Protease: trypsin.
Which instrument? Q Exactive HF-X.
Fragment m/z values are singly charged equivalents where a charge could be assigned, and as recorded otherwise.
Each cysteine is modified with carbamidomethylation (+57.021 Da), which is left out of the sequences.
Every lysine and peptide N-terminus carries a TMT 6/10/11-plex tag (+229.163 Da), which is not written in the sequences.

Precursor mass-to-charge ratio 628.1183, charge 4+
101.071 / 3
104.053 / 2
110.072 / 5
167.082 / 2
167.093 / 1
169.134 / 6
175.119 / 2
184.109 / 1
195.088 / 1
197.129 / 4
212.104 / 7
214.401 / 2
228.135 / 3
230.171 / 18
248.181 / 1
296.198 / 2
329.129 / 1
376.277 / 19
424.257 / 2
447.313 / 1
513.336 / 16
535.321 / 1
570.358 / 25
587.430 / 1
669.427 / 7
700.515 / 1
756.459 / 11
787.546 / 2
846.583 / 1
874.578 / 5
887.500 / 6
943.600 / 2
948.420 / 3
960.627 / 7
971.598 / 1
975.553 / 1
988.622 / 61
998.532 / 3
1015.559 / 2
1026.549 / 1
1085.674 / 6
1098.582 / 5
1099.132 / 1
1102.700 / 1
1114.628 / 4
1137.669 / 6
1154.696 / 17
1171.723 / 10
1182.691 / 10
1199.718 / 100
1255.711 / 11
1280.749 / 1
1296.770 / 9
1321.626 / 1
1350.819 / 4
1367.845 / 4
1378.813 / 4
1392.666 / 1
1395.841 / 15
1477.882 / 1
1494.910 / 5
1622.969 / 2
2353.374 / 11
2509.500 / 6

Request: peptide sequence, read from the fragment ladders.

Taking the precursor at m/z 628.1183 with its charge of 4+, we get a neutral mass of 2508.444 Da.

We read the y series from the C-terminus, starting from water plus a proton (19.018):
y1 376.277: +357.259 = K(+229.16)
y2 513.336: +137.059 = H
y3 570.358: +57.022 = G
y4 669.427: +99.069 = V
y5 756.459: +87.032 = S
y6 887.500: +131.041 = M
y7 1015.559: +128.059 = Q
y8 1114.628: +99.069 = V
Intact peptide (MH+) less the final y ion: 1394.82 = unidentified residues

b ladder as read from the N-terminus, with a proton (1.007) as the base:
b1 587.430: +586.423 = K(+229.16) with the terminal +229.16
b2 700.515: +113.085 = L/I
b3 787.546: +87.031 = S
b4 874.578: +87.032 = S
b5 988.622: +114.044 = N
b6 1085.674: +97.052 = P
b7 1199.718: +114.044 = N
b8 1296.770: +97.052 = P
b9 1395.841: +99.071 = V
b10 1494.910: +99.069 = V
b11 1622.969: +128.059 = Q

Assigned peptide KISSNPNPVVQMSVGHK, theoretical mass 2508.445 Da. The mass differences alone cannot distinguish L from I.

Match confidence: near certain
Marked peaks: [(101.07, "Imm-Q"), (104.05, "Imm-M"), (110.07, "Imm-H"), (167.09, "internal-GH-CO"), (169.13, "internal-PV-CO"), (184.11, "internal-NP-CO"), (195.09, "internal-GH"), (197.13, "internal-PV"), (212.10, "internal-NP"), (228.14, "internal-VQ"), (230.17, "intact tag"), (296.20, "internal-PVV"), (376.28, "y_1+"), (424.26, "internal-PVVQ"), (513.34, "y_2+"), (570.36, "y_3+"), (587.43, "b_1+"), (669.43, "y_4+"), (700.52, "b_2+"), (756.46, "y_5+"), (787.55, "b_3+"), (846.58, "a_4+"), (874.58, "b_4+"), (887.50, "y_6+"), (960.63, "a_5+"), (971.60, "b_5-NH3+"), (988.62, "b_5+"), (998.53, "y_7-NH3+"), (1015.56, "y_7+"), (1085.67, "b_6+"), (1114.63, "y_8+"), (1171.72, "a_7+"), (1182.69, "b_7-NH3+"), (1199.72, "b_7+"), (1296.77, "b_8+"), (1367.85, "a_9+"), (1378.81, "b_9-NH3+"), (1395.84, "b_9+"), (1477.88, "b_10-NH3+"), (1494.91, "b_10+"), (1622.97, "b_11+")]